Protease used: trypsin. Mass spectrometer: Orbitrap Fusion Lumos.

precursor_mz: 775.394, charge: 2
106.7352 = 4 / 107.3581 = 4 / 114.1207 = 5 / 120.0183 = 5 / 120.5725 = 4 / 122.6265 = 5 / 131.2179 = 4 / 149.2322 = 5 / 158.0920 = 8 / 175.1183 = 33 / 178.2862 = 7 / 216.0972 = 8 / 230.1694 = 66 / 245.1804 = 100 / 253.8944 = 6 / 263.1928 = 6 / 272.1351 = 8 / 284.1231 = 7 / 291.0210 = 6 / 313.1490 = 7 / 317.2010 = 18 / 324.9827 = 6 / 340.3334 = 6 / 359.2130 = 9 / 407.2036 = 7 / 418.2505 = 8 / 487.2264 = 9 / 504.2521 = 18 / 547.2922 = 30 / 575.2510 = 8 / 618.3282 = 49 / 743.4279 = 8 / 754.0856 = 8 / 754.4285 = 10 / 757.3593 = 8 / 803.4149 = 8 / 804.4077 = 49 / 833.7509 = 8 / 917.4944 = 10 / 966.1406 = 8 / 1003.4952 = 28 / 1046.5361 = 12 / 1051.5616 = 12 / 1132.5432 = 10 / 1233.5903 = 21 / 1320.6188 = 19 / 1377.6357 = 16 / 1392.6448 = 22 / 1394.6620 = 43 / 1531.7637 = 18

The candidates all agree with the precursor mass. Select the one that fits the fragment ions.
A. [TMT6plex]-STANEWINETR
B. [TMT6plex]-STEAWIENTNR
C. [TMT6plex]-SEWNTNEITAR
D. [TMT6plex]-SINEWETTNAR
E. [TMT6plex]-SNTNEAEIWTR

Option: B; peptide: [TMT6plex]-STEAWIENTNR.

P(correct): 0.99
Peak assignments: 230.17 = whole tag | 618.33 = b4 | 804.41 = b5 | 175.12 = y1 | 547.29 = b3 | 1003.50 = y8 | 1233.59 = y10 | 504.25 = y4 | 317.20 = b1 | 1046.54 = b7 | 1132.54 = y9 | 917.49 = b6 | 487.23 = y4-NH3 | 418.25 = b2 | 272.14 = y2-NH3 | 158.09 = y1-NH3